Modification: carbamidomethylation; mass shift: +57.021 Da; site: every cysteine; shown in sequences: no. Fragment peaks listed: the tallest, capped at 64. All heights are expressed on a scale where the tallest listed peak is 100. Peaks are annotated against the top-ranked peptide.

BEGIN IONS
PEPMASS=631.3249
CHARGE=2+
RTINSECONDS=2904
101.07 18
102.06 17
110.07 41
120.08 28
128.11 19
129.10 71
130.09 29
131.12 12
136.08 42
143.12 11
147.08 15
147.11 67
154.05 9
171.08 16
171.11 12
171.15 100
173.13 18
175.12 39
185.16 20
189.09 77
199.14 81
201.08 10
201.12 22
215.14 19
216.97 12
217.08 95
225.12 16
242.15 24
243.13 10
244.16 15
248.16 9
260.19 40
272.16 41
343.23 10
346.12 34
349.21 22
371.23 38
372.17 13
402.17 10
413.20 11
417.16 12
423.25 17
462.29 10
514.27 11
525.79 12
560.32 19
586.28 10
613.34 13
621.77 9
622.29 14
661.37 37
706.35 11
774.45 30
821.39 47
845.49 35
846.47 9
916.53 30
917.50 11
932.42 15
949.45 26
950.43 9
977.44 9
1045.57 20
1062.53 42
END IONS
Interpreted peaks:
y1 147.11
y2 260.19
y4 560.32
y5 661.37
y6 774.45
y7 845.49
y7^2 423.25
y8 916.53
y9 1045.57
b2 217.08
b3 346.12
b4 417.16
y1-18 129.10
y1-17 130.09
b8-18 821.39
a2 189.09
IT internal 215.14
immonium E 102.06
immonium H 110.07
immonium Y 136.08
Best match: SEEAAITHYLK
Chance of being right: 99%
Modifications: none; Formula: C56H88N14O19; Calculated mass: 1260.6350 Da; Error: +0.2 ppm; Explained intensity: 47%; Bonds covered: 8 of 10; Order not shown by the fragments: S1-E2, H8-Y9

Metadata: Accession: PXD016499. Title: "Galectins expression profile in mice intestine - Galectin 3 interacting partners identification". The sample was sourced from Mus musculus. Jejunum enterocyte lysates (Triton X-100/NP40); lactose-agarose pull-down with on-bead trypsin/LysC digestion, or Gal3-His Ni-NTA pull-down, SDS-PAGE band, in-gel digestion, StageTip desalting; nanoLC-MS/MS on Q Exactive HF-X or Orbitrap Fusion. The sample: strain: C57BL/6; material: jejunum enterocytes. Protein cleavage by trypsin. Fragmentation type: HCD.